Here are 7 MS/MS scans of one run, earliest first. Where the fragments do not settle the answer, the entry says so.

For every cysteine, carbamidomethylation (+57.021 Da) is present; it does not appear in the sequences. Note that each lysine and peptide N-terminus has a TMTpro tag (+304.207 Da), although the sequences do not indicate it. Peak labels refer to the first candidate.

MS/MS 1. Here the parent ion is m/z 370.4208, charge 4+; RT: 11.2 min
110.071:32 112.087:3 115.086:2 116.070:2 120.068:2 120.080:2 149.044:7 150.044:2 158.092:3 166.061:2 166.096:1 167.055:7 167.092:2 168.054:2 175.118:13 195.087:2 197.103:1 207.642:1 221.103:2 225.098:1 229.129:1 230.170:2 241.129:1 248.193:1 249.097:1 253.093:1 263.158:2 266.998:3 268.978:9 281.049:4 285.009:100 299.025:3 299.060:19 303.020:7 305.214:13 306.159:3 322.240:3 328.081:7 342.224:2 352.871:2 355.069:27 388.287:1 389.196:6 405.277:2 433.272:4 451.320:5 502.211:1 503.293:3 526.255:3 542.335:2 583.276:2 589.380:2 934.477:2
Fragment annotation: none
ID: no confident match
Neutral mass: 1477.654 Da

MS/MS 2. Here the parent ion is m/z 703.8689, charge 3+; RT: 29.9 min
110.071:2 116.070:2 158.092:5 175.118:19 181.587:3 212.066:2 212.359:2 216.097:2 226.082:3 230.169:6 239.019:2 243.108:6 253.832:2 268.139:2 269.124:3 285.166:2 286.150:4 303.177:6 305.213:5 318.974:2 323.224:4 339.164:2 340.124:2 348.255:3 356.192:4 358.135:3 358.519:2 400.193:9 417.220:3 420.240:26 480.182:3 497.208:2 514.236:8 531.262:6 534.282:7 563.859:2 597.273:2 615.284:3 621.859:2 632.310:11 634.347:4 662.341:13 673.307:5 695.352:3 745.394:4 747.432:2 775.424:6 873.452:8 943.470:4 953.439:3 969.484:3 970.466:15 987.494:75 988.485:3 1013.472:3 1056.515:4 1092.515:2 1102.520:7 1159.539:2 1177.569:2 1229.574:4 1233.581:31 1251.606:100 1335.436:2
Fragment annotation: none
ID: unknown
Neutral mass: 2108.585 Da

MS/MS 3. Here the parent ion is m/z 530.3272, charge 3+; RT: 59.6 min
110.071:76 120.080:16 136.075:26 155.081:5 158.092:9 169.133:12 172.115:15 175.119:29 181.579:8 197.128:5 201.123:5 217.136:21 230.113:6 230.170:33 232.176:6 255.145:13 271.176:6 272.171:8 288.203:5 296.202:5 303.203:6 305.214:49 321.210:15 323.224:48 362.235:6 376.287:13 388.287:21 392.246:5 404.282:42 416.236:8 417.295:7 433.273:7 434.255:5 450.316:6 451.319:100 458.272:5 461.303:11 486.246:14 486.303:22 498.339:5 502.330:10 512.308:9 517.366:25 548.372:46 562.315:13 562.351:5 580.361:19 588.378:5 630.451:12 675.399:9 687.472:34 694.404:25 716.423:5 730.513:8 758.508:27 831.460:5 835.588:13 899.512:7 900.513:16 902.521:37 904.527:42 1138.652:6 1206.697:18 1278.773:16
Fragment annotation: 451.32 = y1, 588.38 = y2, 831.46 = y5, 416.24 = y5^2+, 433.27 = b1, 758.51 = b4, 1138.65 = b8, 730.51 = a4, 110.07 = imm. H, 305.21 = cleaved tag
ID: QLVIDAGHK [0.35]
Neutral mass: 1587.960 Da

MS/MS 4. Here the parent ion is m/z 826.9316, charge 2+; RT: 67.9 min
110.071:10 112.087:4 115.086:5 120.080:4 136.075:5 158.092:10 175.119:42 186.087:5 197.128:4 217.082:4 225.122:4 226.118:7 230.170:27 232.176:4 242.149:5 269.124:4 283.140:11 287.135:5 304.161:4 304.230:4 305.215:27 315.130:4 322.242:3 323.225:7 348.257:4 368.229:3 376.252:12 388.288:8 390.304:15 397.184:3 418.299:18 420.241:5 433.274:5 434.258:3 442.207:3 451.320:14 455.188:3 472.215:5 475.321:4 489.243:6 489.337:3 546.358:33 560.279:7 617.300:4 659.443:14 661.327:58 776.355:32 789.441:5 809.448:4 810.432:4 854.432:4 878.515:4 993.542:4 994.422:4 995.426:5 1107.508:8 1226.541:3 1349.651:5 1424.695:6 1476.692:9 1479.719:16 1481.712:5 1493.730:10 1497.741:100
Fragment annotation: none
ID: no peptide assigned
Neutral mass: 1651.849 Da

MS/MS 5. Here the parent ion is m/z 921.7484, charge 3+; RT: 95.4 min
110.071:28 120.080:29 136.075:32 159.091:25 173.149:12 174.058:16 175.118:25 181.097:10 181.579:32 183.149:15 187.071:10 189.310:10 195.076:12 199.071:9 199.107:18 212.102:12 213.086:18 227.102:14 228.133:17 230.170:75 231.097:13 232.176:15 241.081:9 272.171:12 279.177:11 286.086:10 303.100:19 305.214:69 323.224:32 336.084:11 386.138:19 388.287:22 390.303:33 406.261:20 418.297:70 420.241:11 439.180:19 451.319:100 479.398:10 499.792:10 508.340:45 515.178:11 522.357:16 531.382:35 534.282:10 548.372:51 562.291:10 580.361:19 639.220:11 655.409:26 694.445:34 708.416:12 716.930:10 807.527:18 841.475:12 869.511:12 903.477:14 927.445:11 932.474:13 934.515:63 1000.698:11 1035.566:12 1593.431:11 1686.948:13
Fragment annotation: none
ID: unknown
Neutral mass: 2762.223 Da

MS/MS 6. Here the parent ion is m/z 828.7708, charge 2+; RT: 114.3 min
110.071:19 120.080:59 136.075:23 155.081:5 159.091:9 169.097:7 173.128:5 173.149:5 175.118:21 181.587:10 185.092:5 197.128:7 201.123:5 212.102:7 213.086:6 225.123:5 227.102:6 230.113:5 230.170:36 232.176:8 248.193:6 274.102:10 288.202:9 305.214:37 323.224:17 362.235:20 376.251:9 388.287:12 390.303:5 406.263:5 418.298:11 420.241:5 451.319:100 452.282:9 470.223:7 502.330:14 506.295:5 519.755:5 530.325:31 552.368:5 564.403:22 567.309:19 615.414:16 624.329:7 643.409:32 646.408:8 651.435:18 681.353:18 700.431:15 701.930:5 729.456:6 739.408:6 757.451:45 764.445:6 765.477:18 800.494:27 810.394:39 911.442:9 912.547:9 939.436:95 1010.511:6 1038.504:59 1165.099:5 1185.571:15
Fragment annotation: none
ID: unknown
Neutral mass: 1655.527 Da
Several fragments fit a peptide of similar m/z: FDGGEEVFLSGEFNSLK [z=3] - 451.32 = y1, 564.40 = y2, 567.31 = b2, 624.33 = b3, 651.44 = y3, 681.35 = b4, 765.48 = y4, 810.39 = b5, 912.55 = y5, 939.44 = b6, 1038.50 = b7, 1185.57 = b8

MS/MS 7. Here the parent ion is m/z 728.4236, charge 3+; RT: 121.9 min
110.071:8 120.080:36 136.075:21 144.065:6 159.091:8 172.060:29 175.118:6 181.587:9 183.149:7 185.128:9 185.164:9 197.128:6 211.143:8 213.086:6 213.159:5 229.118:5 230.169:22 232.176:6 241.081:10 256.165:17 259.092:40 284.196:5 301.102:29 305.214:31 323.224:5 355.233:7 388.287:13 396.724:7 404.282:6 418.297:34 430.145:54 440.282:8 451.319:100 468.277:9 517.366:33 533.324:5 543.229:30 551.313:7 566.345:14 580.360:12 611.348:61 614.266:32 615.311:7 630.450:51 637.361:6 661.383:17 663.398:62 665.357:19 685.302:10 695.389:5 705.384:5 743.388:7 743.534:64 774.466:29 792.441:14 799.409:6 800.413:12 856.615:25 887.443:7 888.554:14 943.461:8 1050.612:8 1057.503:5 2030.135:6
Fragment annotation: 451.32 = y1, 566.35 = y2, 663.40 = y3, 418.30 = b1, 517.37 = b2, 630.45 = b3, 743.53 = b4, 856.62 = b5, 120.08 = imm. F, 305.21 = cleaved tag
ID: LVILLFNSDSNPDK [0.98]
Modifications: only the fixed ones; Mass error: -0.2 ppm; Intensity explained: 39%; Protein's organism: Mus musculus; Neutral mass: 2182.249 Da

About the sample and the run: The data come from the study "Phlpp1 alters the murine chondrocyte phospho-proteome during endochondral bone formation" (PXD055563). The sample comes from Mus musculus. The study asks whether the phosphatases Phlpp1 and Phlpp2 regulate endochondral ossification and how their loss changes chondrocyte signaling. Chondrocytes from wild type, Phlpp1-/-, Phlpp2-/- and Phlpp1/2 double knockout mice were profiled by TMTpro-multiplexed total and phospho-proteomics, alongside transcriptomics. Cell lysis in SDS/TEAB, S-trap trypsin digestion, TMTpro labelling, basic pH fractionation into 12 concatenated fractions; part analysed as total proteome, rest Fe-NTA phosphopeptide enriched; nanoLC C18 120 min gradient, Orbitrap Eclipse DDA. Conditions of this sample: material: chondrocytes; extract: total protein (unenriched); fraction: 02. Proteins were proteolysed with trypsin.